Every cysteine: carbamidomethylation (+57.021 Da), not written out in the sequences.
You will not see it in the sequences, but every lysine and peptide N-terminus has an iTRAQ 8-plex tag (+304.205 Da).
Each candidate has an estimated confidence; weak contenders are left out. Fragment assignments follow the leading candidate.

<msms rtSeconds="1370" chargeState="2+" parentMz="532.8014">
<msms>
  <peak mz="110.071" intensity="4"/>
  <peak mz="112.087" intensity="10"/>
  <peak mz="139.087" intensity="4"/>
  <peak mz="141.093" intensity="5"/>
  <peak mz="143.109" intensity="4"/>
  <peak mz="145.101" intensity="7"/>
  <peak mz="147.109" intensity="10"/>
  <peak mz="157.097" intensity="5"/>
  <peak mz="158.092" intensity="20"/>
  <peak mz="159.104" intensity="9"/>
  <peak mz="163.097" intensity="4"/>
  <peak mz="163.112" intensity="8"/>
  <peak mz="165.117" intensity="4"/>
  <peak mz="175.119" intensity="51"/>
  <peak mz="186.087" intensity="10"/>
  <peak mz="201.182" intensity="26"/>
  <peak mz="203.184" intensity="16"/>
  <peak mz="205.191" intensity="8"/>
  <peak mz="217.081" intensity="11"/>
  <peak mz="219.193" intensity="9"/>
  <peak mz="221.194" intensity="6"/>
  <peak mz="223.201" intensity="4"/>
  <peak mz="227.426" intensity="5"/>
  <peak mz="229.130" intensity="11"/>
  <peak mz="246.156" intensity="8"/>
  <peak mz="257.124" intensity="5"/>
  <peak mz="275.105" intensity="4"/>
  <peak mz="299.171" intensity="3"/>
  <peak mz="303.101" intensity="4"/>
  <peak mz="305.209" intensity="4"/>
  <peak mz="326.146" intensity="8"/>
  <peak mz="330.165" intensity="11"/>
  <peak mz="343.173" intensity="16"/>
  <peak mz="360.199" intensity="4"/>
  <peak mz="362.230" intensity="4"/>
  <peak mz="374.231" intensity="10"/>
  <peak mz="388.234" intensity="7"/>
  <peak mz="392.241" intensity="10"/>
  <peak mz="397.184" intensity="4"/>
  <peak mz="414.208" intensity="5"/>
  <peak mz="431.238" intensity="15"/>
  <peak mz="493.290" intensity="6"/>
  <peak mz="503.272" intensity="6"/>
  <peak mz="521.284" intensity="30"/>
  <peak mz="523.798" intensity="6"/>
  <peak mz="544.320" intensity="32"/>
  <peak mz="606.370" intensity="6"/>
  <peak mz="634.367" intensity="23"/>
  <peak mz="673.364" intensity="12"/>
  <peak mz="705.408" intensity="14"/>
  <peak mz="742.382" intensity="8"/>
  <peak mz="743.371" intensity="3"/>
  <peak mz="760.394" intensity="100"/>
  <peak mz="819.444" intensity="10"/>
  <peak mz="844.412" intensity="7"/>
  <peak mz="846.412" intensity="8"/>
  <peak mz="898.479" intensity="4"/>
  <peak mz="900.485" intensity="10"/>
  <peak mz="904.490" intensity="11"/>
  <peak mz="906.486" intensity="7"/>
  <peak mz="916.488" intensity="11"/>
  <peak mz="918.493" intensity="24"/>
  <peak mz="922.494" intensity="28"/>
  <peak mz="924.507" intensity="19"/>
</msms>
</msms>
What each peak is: 112.087 = immonium R-17; 158.092 = y1-17; 175.119 = y1; 229.130 = y2-17; 246.156 = y2; 257.124 = internal ANA; 299.171 = internal LAN; 343.173 = y3-17; 360.199 = y3; 392.241 = b1; 414.208 = y4-17; 431.238 = y4; 493.290 = a2; 503.272 = b2-18; 521.284 = b2; 523.798 = precursor-18(2+); 544.320 = y5; 606.370 = a3; 634.367 = b3; 673.364 = y6; 705.408 = b4; 819.444 = b5
Match: SELANAR
Confidence: 0.99
Modified residues: only the fixed ones | Chemical formula: C37[13C]7H77N14[15N]O15 | Precursor error: -4.3 ppm | Share of listed intensity explained: 40% | Source protein: Moesin (MSN, A0A452EEE2) | Precursor neutral mass: 1063.588 Da | Order not shown by the fragments: none

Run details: Taxon: Capra hircus. Sample conditions: strain: Anhui white goat; material: ovary; itraq mix: prepubertal and pubertal ovaries. The proteins were cleaved with trypsin. Data acquired on Q Exactive HF.